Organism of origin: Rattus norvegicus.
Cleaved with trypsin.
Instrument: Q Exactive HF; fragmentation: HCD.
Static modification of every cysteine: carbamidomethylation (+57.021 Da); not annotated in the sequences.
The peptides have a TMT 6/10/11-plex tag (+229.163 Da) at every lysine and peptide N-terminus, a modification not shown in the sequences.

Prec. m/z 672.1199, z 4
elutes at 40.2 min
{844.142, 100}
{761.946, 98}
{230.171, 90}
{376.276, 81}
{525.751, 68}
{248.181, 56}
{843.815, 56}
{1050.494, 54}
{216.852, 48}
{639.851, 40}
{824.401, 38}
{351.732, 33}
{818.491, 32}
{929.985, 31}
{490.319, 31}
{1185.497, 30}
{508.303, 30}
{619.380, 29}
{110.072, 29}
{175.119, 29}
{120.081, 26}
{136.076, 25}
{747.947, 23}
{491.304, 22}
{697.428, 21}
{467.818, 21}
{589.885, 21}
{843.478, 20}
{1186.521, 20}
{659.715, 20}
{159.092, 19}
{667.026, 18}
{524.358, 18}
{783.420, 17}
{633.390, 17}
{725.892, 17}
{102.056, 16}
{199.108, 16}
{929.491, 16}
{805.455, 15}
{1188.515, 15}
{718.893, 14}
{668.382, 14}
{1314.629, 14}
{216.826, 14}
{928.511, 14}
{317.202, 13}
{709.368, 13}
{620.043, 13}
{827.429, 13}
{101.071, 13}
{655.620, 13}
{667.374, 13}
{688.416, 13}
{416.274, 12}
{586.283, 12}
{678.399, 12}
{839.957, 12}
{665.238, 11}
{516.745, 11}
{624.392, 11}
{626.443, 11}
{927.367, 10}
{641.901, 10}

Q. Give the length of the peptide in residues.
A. The peptide is 16 residues long.

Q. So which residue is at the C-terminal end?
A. K (lysine).

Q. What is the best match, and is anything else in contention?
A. IKPHLMSQELPEDW(+31.99)DK
Reliability: 90%

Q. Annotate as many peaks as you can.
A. imm(Q) = 101.071 | imm(E) = 102.056 | imm(H) = 110.072 | imm(W) = 159.092 | cleaved tag = 230.171 | y1 = 376.276 | b4++ = 467.818 | y2 = 491.304 | b9+++ = 508.303 | y6-H2O++ = 516.745 | b5++ = 524.358 | y6++ = 525.751 | b6++ = 589.885 | b7-H2O++ = 624.392 | b7++ = 633.390 | b8-H2O++ = 688.416 | b8++ = 697.428 | y3 = 709.368 | b9++ = 761.946 | b10++ = 818.491 | y4 = 824.401 | y6 = 1050.494

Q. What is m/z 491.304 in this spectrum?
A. Assignment for m/z 491.304: y2, i.e. the last 2 residues (DK), charge 1+.